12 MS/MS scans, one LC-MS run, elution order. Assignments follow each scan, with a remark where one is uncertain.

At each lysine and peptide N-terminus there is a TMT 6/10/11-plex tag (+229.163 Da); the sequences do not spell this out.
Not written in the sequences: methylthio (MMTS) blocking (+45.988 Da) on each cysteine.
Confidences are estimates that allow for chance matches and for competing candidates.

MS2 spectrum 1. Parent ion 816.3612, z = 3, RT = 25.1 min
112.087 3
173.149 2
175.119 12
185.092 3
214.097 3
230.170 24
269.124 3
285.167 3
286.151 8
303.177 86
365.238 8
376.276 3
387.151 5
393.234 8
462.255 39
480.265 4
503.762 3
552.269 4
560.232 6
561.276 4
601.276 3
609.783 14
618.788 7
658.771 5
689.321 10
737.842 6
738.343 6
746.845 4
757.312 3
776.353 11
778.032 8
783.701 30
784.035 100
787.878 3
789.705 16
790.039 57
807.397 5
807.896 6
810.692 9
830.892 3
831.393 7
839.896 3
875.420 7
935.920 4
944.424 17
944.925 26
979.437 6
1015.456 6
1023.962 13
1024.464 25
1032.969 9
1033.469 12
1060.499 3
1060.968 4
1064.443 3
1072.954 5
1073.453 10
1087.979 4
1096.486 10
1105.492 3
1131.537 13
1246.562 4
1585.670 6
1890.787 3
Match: YS[+79.9663]PSGERDDAGQVSPSSDQR
Match confidence: near certain, 99%
Matched peaks:
ion	m/z
immonium R-NH3	112.087
y1	175.119
internal-PS	185.092
cleaved tag	230.170
y2-H2O	285.167
y2-NH3	286.151
y2	303.177
a1	365.238
internal-PSSD	387.151
b1	393.234
b2-H3PO4	462.255
b8-H3PO4²⁺	552.269
b2	560.232
b9-H3PO4²⁺	609.783
b9²⁺	658.771
y6	689.321
b12-H3PO4²⁺	737.842
b12-H3PO4²⁺+i	738.343
y7	776.353
precursor-H3PO4³⁺	783.701
precursor-NH3³⁺	810.692
b14-H3PO4²⁺	830.892
y8	875.420
y18-NH3²⁺	935.920
y18²⁺	944.424
y18²⁺+i	944.925
b18-H3PO4²⁺	1023.962
b18-H3PO4²⁺+i	1024.464
y10	1060.499
b18-NH3²⁺	1064.443
b18²⁺	1072.954
b18²⁺+i	1073.453
y11	1131.537
y12	1246.562

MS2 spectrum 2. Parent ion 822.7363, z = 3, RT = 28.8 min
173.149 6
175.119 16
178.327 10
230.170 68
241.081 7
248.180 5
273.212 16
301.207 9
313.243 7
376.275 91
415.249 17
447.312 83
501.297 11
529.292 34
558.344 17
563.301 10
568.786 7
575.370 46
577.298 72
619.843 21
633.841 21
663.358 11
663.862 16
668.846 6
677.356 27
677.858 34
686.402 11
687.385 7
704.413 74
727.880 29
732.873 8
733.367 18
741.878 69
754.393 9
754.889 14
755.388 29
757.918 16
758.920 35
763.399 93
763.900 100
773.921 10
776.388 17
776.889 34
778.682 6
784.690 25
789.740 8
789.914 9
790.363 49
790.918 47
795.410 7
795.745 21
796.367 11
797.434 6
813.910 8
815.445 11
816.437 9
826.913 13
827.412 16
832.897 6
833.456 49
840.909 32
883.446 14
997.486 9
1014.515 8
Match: ANNPEQNRLSECEEQAK at M+2
Match confidence: near certain, 99%
Matched peaks:
ion	m/z
cleaved tag	230.170
a1	273.212
b1	301.207
y1	376.275
b2	415.249
y2	447.312
a3	501.297
b3	529.292
y3-NH3	558.344
b8-NH3²⁺	568.786
y3	575.370
b8²⁺	577.298
b9²⁺	633.841
b10-NH3²⁺	668.846
b10²⁺	677.356
b10²⁺+i	677.858
y4-H2O	686.402
y4-NH3	687.385
y4	704.413
b11-H2O²⁺	732.873
b11-NH3²⁺	733.367
b11²⁺	741.878
b5	755.388
y5-H2O	815.445
y5-NH3	816.437
y5	833.456
b6	883.446
b7	997.486

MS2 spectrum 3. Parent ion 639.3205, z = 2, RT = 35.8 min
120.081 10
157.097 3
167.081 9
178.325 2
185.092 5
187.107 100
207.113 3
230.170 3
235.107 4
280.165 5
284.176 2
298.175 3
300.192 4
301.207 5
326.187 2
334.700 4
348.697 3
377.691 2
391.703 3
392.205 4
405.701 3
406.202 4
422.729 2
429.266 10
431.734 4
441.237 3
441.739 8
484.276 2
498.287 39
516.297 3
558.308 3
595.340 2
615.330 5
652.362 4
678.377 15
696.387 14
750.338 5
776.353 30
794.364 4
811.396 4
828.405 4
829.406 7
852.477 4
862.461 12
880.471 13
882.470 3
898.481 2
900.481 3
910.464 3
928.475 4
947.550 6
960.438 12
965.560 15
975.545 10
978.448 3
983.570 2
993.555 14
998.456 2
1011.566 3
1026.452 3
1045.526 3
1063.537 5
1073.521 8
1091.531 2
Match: AQS[+79.9663]PTPSLPA
Match confidence: near certain, 98%
Matched peaks:
ion	m/z
internal-PS-CO	157.097
internal-PS-H2O	167.081
internal-PS	185.092
y2	187.107
cleaved tag	230.170
internal-PSL-H2O	280.165
internal-PSL	298.175
y3	300.192
b1	301.207
b2	429.266
y5	484.276
b3-H3PO4	498.287
b4-H3PO4	595.340
b5-H3PO4	696.387
b5-H2O	776.353
b5	794.364
b7-H3PO4	880.471
b7-H2O	960.438
b7	978.448
b8-H3PO4	993.555
a8	1063.537
b8-H2O	1073.521
b8	1091.531

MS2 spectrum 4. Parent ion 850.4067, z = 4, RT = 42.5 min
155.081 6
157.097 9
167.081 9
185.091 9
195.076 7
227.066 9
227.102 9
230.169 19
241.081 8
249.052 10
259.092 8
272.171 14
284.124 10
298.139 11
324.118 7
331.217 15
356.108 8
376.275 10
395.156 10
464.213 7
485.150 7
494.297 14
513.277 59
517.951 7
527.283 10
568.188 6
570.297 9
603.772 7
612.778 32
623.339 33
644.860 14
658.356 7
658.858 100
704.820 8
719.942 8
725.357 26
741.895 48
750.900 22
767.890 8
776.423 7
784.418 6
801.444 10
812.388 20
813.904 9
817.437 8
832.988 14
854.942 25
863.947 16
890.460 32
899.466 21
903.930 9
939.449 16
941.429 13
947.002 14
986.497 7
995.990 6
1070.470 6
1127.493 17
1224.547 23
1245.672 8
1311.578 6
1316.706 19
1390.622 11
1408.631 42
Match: TPSKDQ[+0.9840]EAPSPEALPS[+79.9663]PGQESPDGPSPR at M+1
Match confidence: very likely, 90%
Matched peaks:
ion	m/z
internal-PG	155.081
internal-PS-CO	157.097
internal-PS-H2O	167.081
internal-PS	185.091
internal-PE	227.102
cleaved tag	230.169
internal-Q[+0.9840]E-H2O	241.081
internal-Q[+0.9840]E	259.092
y2	272.171
internal-EAP	298.139
b1	331.217
b5²⁺	494.297
y5	513.277
y12-NH3²⁺	603.772
b7²⁺	623.339
b8²⁺	658.858
y7	725.357
b10-H2O²⁺	741.895
b10²⁺	750.900
y8	812.388
b12-H2O²⁺	854.942
b12²⁺	863.947
b13-H2O²⁺	890.460
b13²⁺	899.466
y9	941.429
b14-H2O²⁺	947.002
b7	1245.672
b8	1316.706

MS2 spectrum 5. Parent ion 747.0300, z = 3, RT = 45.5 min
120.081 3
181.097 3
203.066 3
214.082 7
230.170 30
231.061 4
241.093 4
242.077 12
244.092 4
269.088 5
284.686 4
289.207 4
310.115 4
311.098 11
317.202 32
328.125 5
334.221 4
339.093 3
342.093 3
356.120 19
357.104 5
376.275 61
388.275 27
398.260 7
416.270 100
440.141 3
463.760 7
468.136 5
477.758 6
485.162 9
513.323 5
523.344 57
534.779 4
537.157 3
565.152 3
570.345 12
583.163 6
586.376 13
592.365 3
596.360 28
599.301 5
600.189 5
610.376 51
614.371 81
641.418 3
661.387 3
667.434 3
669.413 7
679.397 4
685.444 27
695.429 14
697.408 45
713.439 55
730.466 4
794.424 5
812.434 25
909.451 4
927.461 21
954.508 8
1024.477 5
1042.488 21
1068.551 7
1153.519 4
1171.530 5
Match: no reliable match

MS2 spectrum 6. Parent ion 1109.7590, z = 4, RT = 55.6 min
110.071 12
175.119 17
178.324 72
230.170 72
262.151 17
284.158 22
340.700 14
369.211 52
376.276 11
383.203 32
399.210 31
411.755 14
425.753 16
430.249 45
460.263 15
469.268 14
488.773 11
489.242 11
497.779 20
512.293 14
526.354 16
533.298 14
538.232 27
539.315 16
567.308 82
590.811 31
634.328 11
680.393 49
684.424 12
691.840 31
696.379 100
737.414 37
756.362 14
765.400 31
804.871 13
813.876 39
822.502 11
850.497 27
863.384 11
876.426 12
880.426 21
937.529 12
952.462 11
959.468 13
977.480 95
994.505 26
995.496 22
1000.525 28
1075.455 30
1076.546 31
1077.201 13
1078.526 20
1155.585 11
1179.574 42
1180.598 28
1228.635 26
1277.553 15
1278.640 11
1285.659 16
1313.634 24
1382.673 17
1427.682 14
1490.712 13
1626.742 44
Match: AEHLGLSGADSDEDPAKSASGGDLN[+0.9840]GCVT[+79.9663]TPNSPSLHSR at M+1
Match confidence: toss-up, 40%
Alternative assignments: AEHLGLSGADSDEDPAKSASGGDLNGCVTT[+79.9663]PNSPSLHSR at M+2, long shot, 15%; AEHLGLSGADSDEDPAKSASGGDLNGCVT[+79.9663]TPN[+0.9840]SPSLHSR at M+1, long shot, 15%; AEHLGLSGADSDEDPAKSAS[+79.9663]GGDLNGCVTTPNSPSLHSR at M+2, long shot, 10%
Matched peaks for the first candidate:
ion	m/z
immonium H	110.071
y1	175.119
cleaved tag	230.170
y2	262.151
b3²⁺	284.158
b4²⁺	340.700
b5²⁺	369.211
y7-H2O²⁺	383.203
y3	399.210
b6²⁺	425.753
b2	430.249
b7-H2O²⁺	460.263
b7²⁺	469.268
b8-H2O²⁺	488.773
y9-NH3²⁺	489.242
b8²⁺	497.779
y4	512.293
internal-PAK	526.354
b9²⁺	533.298
a3	539.315
b3	567.308
b10²⁺	590.811
b11²⁺	634.328
b4	680.393
internal-PAKSA	684.424
b12²⁺	691.840
y6	696.379
b5	737.414
b13²⁺	756.362
y7-H2O	765.400
b14-H2O²⁺	804.871
b14²⁺	813.876
a6	822.502
b6	850.497
y8-NH3	880.426
b7	937.529
y9-NH3	977.480
y9	994.505
b17²⁺	1076.546
y10-NH3	1078.526
b19²⁺	1155.585
b23²⁺	1313.634
b12	1382.673
b25²⁺	1427.682
b14	1626.742

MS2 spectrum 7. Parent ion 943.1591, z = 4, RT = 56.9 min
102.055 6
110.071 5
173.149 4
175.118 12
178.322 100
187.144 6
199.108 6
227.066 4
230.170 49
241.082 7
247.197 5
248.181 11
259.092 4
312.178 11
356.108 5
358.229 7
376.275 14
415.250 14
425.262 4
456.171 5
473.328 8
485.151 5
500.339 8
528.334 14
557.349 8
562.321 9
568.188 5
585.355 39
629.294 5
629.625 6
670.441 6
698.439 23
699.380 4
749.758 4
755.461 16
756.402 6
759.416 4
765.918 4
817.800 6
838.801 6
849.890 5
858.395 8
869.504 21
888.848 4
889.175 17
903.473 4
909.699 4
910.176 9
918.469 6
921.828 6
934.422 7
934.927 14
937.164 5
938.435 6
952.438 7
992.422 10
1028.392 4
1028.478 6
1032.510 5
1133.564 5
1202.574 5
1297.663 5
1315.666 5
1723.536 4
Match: GAGVGLGNWNNNAGIPGS[+79.9663]S[+79.9663]EDLS[+79.9663]TEFGHHIHR
Match confidence: toss-up, 40%
Matched peaks:
ion	m/z
immonium E	102.055
immonium H	110.071
y1	175.118
cleaved tag	230.170
y2	312.178
b2	358.229
b3	415.250
y3	425.262
y4	562.321
y5	699.380
y6	756.402
y7	903.473
y8	1032.510
y9	1133.564
y10-H3PO4	1202.574
y11-H3PO4	1315.666

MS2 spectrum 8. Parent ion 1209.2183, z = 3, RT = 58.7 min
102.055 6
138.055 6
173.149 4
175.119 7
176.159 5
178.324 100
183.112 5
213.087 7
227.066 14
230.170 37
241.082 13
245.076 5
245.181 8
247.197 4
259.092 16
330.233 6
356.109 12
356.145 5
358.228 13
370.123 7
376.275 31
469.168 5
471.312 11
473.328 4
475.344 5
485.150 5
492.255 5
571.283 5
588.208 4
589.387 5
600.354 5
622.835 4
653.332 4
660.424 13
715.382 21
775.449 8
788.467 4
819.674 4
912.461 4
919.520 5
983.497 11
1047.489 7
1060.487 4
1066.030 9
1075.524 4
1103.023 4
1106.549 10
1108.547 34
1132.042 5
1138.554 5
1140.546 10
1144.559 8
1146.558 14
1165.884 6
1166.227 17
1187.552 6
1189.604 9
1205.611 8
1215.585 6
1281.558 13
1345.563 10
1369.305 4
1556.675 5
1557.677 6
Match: QLEDM[+15.9949]NAYCGERVEMEVEVSEDDANVK at M+3
Match confidence: likely, 75%
Alternative assignments: QLEDMNAYCGERVEM[+15.9949]EVEVSEDDANVK at M+3, long shot, 10%
These differ only in where the modification sits.
Matched peaks for the first candidate:
ion	m/z
immonium E	102.055
cleaved tag	230.170
a1	330.233
b1	358.228
y1	376.275
b2	471.312
y2	475.344
y3	589.387
b3	600.354
y4	660.424
b4	715.382
y5	775.449
b6-CH4SO	912.461
b7-CH4SO	983.497
b7	1047.489
y8	1106.549
b8-CH4SO	1146.558
y9	1205.611

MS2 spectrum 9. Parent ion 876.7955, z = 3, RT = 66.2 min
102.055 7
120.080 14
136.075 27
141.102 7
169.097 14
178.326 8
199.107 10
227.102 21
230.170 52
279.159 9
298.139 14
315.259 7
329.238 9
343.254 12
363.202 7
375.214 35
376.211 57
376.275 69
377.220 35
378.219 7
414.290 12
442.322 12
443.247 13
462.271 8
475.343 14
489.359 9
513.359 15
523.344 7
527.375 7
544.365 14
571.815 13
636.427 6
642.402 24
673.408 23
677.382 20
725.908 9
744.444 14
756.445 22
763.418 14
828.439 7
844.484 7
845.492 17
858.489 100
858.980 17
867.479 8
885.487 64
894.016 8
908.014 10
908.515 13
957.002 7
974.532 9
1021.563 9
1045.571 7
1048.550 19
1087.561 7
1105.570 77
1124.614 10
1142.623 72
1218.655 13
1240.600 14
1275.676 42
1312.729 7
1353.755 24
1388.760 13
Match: VLAENEYGIGLPAETAES[+79.9663]VK
Match confidence: near certain, 99%
Matched peaks:
ion	m/z
immonium E	102.055
immonium Y	136.075
internal-PA-CO	141.102
internal-PA	169.097
cleaved tag	230.170
internal-PAE	298.139
b1	329.238
y1	376.275
b2	442.322
y2	475.343
b3	513.359
y3-H3PO4	544.365
y9-H3PO4²⁺	571.815
b4	642.402
y4-H3PO4	673.408
y5-H3PO4	744.444
b5	756.445
y6-H3PO4	845.492
b6-H2O	867.479
b6	885.487
y7-H3PO4	974.532
y8-H3PO4	1045.571
b7	1048.550
b8-H2O	1087.561
b8	1105.570
y9-H3PO4	1142.623
b9	1218.655
y9	1240.600
b10	1275.676
y11-H3PO4	1312.729
b11	1388.760

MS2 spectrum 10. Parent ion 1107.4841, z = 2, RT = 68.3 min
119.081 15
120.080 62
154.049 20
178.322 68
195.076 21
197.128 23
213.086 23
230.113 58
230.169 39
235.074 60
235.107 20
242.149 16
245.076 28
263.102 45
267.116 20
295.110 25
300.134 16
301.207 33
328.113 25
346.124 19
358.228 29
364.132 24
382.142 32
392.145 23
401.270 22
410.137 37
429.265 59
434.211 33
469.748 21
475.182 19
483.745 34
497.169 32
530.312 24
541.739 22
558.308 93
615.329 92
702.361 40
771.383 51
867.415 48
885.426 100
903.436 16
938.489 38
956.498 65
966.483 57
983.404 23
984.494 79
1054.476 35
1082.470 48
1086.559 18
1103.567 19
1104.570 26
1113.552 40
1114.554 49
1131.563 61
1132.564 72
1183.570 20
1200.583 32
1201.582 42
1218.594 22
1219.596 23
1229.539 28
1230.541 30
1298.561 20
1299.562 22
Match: AGAEGSS[+79.9663]NVFSM[+15.9949]FDQTQI
Match confidence: very likely, 95%
Matched peaks:
ion	m/z
immonium F	120.080
cleaved tag	230.169
y2-H2O	242.149
b1	301.207
b2	358.228
internal-FSM[+15.9949]-H2O	364.132
internal-FSM[+15.9949]	382.142
a3	401.270
internal-M[+15.9949]FD	410.137
b3	429.265
internal-SM[+15.9949]FD	497.169
a4	530.312
b4	558.308
b5	615.329
b6	702.361
b7-H3PO4	771.383
b8-H3PO4	885.426
b8	983.404
b9-H3PO4	984.494
a9	1054.476
b9	1082.470
b10-H3PO4	1131.563
b10-H3PO4+i	1132.564
b11-H3PO4	1218.594
b11-H3PO4+i	1219.596
b10	1229.539
b10+i	1230.541
b11-H2O	1298.561
b11-H2O+i	1299.562

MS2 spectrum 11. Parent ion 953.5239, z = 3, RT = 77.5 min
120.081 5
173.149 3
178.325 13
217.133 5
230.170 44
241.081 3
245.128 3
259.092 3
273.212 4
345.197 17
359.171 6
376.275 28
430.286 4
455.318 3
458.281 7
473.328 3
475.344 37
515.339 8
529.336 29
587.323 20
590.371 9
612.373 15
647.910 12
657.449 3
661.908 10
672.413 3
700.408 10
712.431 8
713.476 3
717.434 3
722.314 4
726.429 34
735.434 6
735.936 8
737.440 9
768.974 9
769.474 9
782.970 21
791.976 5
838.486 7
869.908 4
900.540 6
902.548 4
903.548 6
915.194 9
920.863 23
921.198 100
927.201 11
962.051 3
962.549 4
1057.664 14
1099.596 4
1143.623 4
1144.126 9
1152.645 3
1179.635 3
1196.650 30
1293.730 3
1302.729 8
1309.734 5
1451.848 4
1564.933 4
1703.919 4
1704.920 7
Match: DIEIKPSVELPFNT[+79.9663]FN[+0.9840]VK
Match confidence: very likely, 90%
Matched peaks:
ion	m/z
immonium F	120.081
internal-PF-CO	217.133
cleaved tag	230.170
internal-PF	245.128
b1	345.197
internal-PFN	359.171
y1	376.275
a2	430.286
internal-KP	455.318
b2	458.281
y2	475.344
b5²⁺	529.336
b3	587.323
y3	590.371
b7-H2O²⁺	612.373
b8-H2O²⁺	661.908
a4	672.413
b4	700.408
internal-IEIK	713.476
b9-H2O²⁺	726.429
b9²⁺	735.434
b9²⁺+i	735.936
y4	737.440
b10-H2O²⁺	782.970
b10²⁺	791.976
precursor-H3PO4³⁺	920.863
b13-H2O²⁺	962.051
b13-NH3²⁺	962.549
b5	1057.664
b16-H3PO4²⁺	1143.623
b16-H3PO4²⁺+i	1144.126
b9-H2O	1451.848
b10-H2O	1564.933
y13-H3PO4	1703.919
y13-H3PO4+i	1704.920

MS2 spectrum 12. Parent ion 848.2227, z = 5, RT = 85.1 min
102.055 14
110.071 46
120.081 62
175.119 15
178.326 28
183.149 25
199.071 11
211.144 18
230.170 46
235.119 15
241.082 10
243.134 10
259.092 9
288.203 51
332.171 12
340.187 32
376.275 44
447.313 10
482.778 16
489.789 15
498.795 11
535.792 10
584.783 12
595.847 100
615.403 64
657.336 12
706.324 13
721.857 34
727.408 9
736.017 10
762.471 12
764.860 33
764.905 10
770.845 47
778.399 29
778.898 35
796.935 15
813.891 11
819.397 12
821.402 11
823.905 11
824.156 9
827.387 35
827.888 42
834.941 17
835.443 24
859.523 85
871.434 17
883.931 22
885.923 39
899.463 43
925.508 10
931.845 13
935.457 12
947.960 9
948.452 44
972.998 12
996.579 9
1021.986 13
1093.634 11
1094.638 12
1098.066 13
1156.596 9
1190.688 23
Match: S[+79.9663]LQRASTDNEELLQ[+0.9840]FPLELCSDSLPPHPFPAAK at M+1
Match confidence: very likely, 90%
Matched peaks:
ion	m/z
immonium E	102.055
immonium H	110.071
immonium F	120.081
internal-PL-CO	183.149
internal-PL	211.144
cleaved tag	230.170
internal-PH	235.119
internal-EE-H2O	241.082
internal-EL	243.134
internal-EE	259.092
internal-PPH	332.171
internal-PLE	340.187
y1	376.275
y2	447.313
y7²⁺	498.795
b8-H3PO4²⁺	535.792
b8²⁺	584.783
y9²⁺	595.847
y4	615.403
b10-H3PO4²⁺	657.336
b10²⁺	706.324
b11-H3PO4²⁺	721.857
y5	762.471
b11²⁺	770.845
b12-H3PO4²⁺	778.399
b12-H3PO4²⁺+i	778.898
y13²⁺	796.935
b12²⁺	827.387
b12²⁺+i	827.888
b13-H3PO4²⁺	834.941
b13-H3PO4²⁺+i	835.443
y6	859.523
y14²⁺	871.434
b13²⁺	883.931
b6-NH3	935.457
b14²⁺	948.452
b15-H3PO4²⁺	972.998
y7	996.579
b15²⁺	1021.986
y8	1093.634
y8+i	1094.638
y9	1190.688

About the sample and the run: The sample was obtained from Mus musculus. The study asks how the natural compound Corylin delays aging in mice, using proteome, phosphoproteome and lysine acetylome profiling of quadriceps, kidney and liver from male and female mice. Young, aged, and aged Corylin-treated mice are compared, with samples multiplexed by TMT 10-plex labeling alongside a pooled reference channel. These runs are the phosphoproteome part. Recorded for this sample: strain: C57BL/6J; material: quadriceps muscle; extract: TiO2 phosphopeptide enrichment (acetyl-lysine flow-through); sex: female; mixed groups: young, aged, aged + Corylin, pooled reference. Proteins were proteolysed with trypsin. MS used: Orbitrap Fusion Lumos.